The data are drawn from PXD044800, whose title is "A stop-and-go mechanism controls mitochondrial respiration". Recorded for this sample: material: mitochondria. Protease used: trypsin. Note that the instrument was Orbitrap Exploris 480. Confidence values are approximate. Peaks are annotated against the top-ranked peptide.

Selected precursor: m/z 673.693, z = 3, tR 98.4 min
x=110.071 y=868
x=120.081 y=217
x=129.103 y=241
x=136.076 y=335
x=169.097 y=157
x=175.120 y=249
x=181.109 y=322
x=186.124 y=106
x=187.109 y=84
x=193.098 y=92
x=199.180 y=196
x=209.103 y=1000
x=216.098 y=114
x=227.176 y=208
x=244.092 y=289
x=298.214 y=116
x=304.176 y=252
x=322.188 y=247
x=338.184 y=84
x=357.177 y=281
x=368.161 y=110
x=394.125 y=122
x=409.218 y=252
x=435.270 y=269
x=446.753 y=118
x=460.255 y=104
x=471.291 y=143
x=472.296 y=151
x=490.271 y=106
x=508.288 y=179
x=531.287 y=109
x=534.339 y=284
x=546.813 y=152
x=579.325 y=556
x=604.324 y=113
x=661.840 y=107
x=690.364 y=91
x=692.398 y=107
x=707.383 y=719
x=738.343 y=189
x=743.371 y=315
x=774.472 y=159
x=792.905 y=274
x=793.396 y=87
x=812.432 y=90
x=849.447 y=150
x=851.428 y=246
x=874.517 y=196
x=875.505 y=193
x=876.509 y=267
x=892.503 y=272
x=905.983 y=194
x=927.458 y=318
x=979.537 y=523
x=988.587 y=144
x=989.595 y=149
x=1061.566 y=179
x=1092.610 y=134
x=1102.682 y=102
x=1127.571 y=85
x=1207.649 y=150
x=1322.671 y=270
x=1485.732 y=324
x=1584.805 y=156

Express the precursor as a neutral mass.
The m/z less the proton mass (1.00728), all multiplied by 3, is 2018.057 Da.

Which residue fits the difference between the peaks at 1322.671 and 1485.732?
A gap of 163.061 fits tyrosine (Y), residue mass 163.063.

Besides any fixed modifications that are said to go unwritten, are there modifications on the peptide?
The answer is yes: carbamidomethylation on K11.

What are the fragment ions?
175.120 -> y1 +R, 338.184 -> y2 +Y, 409.218 -> y3 +A, 508.288 -> y4 +V, 579.325 -> y5 +A, 707.383 -> y6 +Q, 892.503 -> y7 +K[Carbamidomethyl], 446.753 -> y7++, 979.537 -> y8 +S, 490.271 -> y8++, 1092.610 -> y9 +L, 546.813 -> y9++, 1207.649 -> y10 +D, 604.324 -> y10++, 1322.671 -> y11 +D, 661.840 -> y11++, 1485.732 -> y12 +Y, 743.371 -> y12++, 1584.805 -> y13 +V, 792.905 -> y13++, 849.447 -> y14++ +I, 905.983 -> y15++ +L, 209.103 -> b2 +HA, 322.188 -> b3 +L, 435.270 -> b4 +I, 534.339 -> b5 +V, 812.432 -> b7 +YD, 927.458 -> b8 +D, 1127.571 -> b10 +LS, 690.364 -> y6-NH3, 304.176 -> b3-H2O, 181.109 -> a2, 199.180 -> internal LI-CO, 227.176 -> internal LI, 298.214 -> internal ALI, 394.125 -> internal YDD, 110.071 -> immonium H, 136.076 -> immonium Y

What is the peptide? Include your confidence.
HALIVYDDLSK[Carbamidomethyl]QAVAYR
Reliability: highly likely, 90%
Competing matches: -

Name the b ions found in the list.
b2, b3, b4, b5, b7, b8 and b10.

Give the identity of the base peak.
m/z 209.103: b2, the first 2 residues (HA), charge 1+.

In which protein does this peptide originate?
ATP synthase subunit alpha, mitochondrial (ATP1, P07251), residues 300 to 316.

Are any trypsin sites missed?
Missed cleavages: none.